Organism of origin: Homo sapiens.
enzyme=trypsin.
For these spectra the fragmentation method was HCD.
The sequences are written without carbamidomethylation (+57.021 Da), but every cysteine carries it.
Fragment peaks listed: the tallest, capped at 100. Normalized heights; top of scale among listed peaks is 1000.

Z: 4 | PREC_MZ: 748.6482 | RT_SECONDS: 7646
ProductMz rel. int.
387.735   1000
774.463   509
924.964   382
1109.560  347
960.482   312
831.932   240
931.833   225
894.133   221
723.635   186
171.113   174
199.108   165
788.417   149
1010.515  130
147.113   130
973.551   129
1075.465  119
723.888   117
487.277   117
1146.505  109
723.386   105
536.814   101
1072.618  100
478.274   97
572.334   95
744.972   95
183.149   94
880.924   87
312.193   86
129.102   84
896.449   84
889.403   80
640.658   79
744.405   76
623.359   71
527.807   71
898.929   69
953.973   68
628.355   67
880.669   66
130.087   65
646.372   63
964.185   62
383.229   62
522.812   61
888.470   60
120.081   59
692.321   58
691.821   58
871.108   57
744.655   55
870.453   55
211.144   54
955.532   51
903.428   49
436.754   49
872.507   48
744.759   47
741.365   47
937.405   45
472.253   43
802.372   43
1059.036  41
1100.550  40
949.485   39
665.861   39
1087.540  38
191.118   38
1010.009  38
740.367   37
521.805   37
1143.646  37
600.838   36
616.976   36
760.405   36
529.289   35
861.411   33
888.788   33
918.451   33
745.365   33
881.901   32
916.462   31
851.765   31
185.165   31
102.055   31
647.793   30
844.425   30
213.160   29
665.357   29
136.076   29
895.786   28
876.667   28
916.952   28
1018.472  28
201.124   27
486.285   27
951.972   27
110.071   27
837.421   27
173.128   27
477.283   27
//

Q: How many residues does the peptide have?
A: It has 29 residues.

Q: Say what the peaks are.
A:
147.113,y1
774.463,y7
387.735,y7 2+
623.359,y11 2+
788.417,y15 2+
831.932,y16 2+
896.449,y17 2+
924.964,y18 2+
616.976,y18 3+
960.482,y19 2+
640.658,y19 3+
1010.009,y20 2+
870.453,y25 3+
894.133,y26 3+
931.833,y27 3+
964.185,y28 3+
723.386,y28 4+
199.108,b2
312.193,b3
383.229,b4
872.507,b8
436.754,b8 2+
973.551,b9
487.277,b9 2+
1072.618,b10
536.814,b10 2+
1143.646,b11
572.334,b11 2+
600.838,b12 2+
665.357,b13 2+
1109.560,b22 2+
129.102,y1-H2O
130.087,y1-NH3
951.972,y19-NH3 2+
955.532,b9-H2O
478.274,b9-H2O 2+
527.807,b10-H2O 2+
1100.550,b22-H2O 2+
171.113,a2
173.128,int TV-CO
183.149,int PI-CO
201.124,int TV
211.144,int PI
472.253,int DTVR
529.289,int PRGFA
628.355,int PRGFAV
102.055,immonium E
120.081,immonium F
665.861,b13 2+ isotope
723.635,y28 4+ isotope
723.888,y28 4+ 2nd isotope

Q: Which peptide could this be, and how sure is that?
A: TPIAVRFSTVAGESGSADTVRDPRGFAVK
Probability: 0.99